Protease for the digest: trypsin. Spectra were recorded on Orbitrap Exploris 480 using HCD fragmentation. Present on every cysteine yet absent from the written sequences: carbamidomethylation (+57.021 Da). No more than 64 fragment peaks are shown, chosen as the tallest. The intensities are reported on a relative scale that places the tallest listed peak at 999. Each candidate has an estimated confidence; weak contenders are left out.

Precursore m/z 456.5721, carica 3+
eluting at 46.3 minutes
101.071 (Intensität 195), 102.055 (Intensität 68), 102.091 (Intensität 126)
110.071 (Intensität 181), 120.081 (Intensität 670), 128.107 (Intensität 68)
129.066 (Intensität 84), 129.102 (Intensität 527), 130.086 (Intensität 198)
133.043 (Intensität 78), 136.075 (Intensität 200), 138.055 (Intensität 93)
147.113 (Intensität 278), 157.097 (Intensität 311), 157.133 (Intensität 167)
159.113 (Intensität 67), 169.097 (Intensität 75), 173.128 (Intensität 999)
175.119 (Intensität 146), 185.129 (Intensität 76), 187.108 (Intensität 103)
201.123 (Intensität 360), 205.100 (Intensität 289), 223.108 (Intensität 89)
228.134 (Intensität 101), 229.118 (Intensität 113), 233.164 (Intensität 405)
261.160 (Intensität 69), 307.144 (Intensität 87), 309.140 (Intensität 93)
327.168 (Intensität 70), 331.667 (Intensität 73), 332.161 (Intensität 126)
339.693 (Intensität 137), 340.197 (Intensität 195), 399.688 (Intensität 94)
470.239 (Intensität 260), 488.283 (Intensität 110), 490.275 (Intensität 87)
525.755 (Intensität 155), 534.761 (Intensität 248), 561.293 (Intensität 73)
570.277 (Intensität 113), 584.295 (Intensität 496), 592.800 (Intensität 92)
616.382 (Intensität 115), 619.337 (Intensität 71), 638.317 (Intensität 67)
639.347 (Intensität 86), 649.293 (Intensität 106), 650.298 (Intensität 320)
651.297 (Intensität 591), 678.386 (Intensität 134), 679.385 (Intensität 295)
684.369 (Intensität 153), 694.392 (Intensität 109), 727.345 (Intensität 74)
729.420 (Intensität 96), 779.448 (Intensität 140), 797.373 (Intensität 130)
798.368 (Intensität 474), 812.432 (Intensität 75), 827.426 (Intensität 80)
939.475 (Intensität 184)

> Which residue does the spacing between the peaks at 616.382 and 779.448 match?
The match is tyrosine (Y): gap 163.066, residue mass 163.063.

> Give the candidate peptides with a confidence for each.
TVVECYKEAIR (almost certain)

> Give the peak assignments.
imm E 102.06 | imm C(cam) 133.04 | imm Y 136.08 | a2 173.13 | y1 175.12 | b2 201.12 | y7(2+) 470.24 | y4 488.28 | y8-H2O(2+) 525.76 | y8(2+) 534.76 | y9(2+) 584.30 | y5 616.38 | y6 779.45 | y7 939.48

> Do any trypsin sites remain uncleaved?
1, on the C-terminal side of K7.

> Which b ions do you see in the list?
b2.

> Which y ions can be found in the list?
y1, y4, y5, y6, y7, y8 and y9.